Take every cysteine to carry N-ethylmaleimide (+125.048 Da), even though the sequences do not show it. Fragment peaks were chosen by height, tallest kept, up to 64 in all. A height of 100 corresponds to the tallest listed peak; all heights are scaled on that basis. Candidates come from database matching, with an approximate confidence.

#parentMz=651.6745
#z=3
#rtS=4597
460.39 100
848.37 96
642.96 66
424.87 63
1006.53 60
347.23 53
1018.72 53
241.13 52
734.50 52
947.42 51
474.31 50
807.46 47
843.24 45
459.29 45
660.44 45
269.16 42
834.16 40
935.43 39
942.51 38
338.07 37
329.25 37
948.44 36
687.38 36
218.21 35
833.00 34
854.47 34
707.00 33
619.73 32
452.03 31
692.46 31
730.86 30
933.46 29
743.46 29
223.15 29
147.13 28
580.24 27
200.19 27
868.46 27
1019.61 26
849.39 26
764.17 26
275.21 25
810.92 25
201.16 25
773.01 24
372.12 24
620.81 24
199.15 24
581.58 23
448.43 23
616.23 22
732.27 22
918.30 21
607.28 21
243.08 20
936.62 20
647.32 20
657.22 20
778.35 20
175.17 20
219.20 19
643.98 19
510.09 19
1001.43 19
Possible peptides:
#1 [Acetyl]-ILEAHQNVAQM[Oxidation]SLIEAK - low, 45%
#2 something else - low, 55%
Labelled peaks: y(1) 147.13; y(2)-18 200.19; y(2) 218.21; a(2) 241.13; b(2) 269.16; y(3) 347.23; b(7)^2 424.87; y(4) 460.39; b(8)^2 474.31; b(9)^2 510.09; b(11)^2 647.32; y(6) 660.44; b(6) 734.50; y(14)^2 778.35; y(7) 807.46; y(15)^2 843.24; b(7) 848.37; b(7) 13C 849.39; b(15)^2 868.46; y(8) 935.43; y(8) 13C 936.62; b(8) 947.42; b(8) 13C 948.44; y(9) 1006.53; b(9) 1018.72; b(9) 13C 1019.61

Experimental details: Species listed for the study: Homo sapiens and Mus musculus. The sample: extract: in-gel tryptic digest. Digestion of the proteins employed trypsin. MS instrument: Orbitrap Fusion Lumos | fragmentation: HCD. Low-resolution MS/MS; allow 0.5 m/z on fragment masses.